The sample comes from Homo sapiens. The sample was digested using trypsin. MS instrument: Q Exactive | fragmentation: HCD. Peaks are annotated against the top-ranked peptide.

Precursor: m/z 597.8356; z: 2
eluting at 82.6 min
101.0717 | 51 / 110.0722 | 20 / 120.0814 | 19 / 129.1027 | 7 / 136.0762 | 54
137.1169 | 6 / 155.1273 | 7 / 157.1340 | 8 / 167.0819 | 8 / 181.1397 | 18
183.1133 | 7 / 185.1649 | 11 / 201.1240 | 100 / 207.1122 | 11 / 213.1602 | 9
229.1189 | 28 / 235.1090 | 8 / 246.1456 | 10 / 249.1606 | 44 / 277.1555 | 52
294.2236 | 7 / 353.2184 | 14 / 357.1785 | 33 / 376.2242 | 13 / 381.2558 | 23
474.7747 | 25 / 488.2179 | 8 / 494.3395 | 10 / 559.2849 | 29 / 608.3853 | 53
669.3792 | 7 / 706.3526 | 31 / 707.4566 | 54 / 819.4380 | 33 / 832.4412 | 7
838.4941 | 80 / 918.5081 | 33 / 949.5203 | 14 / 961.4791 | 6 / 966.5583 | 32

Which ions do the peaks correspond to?
  181.14 y1
  294.22 y2
  381.26 y3
  494.34 y4
  608.39 y5
  707.46 y6
  838.49 y7
  966.56 y8
  229.12 b2
  357.18 b3
  488.22 b4
  949.52 y8-NH3
  474.77 y8-H2O²⁺
  201.12 a2
  101.07 imm. Q

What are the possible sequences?
1. DLQMVNISLR[Label:13C(6)] (very high, 99%)

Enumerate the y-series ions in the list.
y1, y2, y3, y4, y5, y6, y7 and y8.

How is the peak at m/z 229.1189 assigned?
The identity of the m/z 229.1189 peak is b2: the first 2 residues (DL), charge 1+.

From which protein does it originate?
Prohibitin-2 (PHB2, Q99623), residues 98 to 107.